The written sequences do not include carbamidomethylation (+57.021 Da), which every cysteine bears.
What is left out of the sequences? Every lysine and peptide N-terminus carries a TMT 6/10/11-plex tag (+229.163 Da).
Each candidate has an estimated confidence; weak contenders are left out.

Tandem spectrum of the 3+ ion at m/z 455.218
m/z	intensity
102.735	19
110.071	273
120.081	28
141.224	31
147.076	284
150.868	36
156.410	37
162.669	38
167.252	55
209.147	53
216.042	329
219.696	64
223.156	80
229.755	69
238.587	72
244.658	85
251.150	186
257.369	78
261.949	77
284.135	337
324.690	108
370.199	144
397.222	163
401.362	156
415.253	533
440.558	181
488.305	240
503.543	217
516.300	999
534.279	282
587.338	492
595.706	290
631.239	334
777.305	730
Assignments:
y1 +Q	147.076
y2 +H	284.135
y3 +L	397.222
y4 +H	534.279
y5 +Y[Phospho]	777.305
b2 +AN	415.253
b3 +T	516.300
b4 +A	587.338
a3	488.305
internal-HL-CO	223.156
internal-HL	251.150
internal-Y[Phospho]HLH	631.239
H immonium	110.071
Y(ph) immonium	216.042
Putative IDs:
1. ANTAY[Phospho]HLHQ (99%)
PTMs: phosphorylation on Y5; Bond coverage: 7 of 8; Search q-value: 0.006; Source protein: Erbin (ERBIN, Q96RT1); Residues: 1038-1046; Taxon: Homo sapiens; Observed mass: 1362.632 Da; Order not shown by the fragments: A1-N2

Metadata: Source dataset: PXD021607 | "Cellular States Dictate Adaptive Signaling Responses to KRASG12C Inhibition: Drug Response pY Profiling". The sample originates from Homo sapiens. Sample details: material: KRAS G12C lung cancer cell lines; genotype: KRAS G12C; extract: phosphotyrosine peptide enrichment (anti-pY-1000 and IMAC). The protease here was trypsin. MS used: Q Exactive.